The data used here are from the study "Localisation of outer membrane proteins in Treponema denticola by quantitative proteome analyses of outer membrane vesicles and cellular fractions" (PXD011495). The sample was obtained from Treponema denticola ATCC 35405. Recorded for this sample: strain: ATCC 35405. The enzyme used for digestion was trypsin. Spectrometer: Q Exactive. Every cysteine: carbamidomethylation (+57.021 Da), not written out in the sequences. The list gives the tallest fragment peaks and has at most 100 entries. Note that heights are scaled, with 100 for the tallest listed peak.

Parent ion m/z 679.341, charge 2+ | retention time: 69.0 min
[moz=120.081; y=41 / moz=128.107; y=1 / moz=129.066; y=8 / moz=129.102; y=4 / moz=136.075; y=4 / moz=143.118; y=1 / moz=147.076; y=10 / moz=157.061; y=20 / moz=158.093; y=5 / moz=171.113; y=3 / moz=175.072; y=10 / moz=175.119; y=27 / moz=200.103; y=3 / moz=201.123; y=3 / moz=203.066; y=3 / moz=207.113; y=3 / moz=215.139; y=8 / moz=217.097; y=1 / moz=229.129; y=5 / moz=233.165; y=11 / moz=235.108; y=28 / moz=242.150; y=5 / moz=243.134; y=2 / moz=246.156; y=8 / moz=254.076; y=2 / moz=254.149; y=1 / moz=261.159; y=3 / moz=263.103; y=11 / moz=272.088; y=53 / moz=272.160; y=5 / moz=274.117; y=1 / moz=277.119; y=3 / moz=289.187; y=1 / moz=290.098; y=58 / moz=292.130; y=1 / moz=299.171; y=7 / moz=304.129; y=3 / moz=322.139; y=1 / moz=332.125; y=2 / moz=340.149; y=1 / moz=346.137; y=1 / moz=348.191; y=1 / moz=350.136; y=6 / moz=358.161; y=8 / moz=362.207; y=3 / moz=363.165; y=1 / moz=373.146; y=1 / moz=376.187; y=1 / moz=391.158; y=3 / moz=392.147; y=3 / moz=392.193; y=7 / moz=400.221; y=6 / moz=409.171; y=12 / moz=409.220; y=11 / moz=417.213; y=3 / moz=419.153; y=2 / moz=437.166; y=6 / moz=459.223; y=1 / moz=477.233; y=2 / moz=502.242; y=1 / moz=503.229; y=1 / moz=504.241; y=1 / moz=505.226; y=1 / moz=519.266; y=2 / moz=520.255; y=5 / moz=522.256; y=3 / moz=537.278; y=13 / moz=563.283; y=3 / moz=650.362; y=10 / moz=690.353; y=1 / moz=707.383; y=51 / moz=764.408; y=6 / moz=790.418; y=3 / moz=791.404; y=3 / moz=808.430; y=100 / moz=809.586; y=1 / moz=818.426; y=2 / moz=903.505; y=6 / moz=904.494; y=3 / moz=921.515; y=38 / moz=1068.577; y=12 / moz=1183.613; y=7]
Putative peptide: SSDFLTGLQYAR
Certainty: firm
Mods: none | Monoisotopic mass: 1356.6674 Da | Bond coverage: 10 of 11 | Protein match: VWFA domain-containing protein (TDE_2694, Q73J82) | Location: 105-116 | Species: Treponema denticola | Measured neutral mass: 1356.667 Da
Ion assignments:
120.081,immonium F
136.075,immonium Y
143.118,int GL-CO
147.076,a2
157.061,b2-H2O
158.093,y1-NH3
171.113,int GL
175.072,b2
175.119,y1
203.066,int SD
207.113,int YA-CO
215.139,int LT
229.129,y2-NH3
233.165,int FL-CO
235.108,int YA
242.150,int LQ
246.156,y2
254.149,int LTG-H2O
261.159,int FL
263.103,int DF
272.088,b3-H2O
272.160,int LTG
290.098,b3
292.130,int QY
299.171,int GLQ
332.125,int SDF-H2O
350.136,int SDF
362.207,int FLT
363.165,int QYA
376.187,int DFL
392.193,y3-NH3
400.221,int TGLQ
409.171,a4
409.220,y3
419.153,b4-H2O
437.166,b4
477.233,int DFLT
519.266,y4-H2O
520.255,y4-NH3
537.278,y4
650.362,y5
690.353,y6-NH3
707.383,y6
790.418,y7-H2O
791.404,y7-NH3
808.430,y7
903.505,y8-H2O
904.494,y8-NH3
921.515,y8
1068.577,y9
1183.613,y10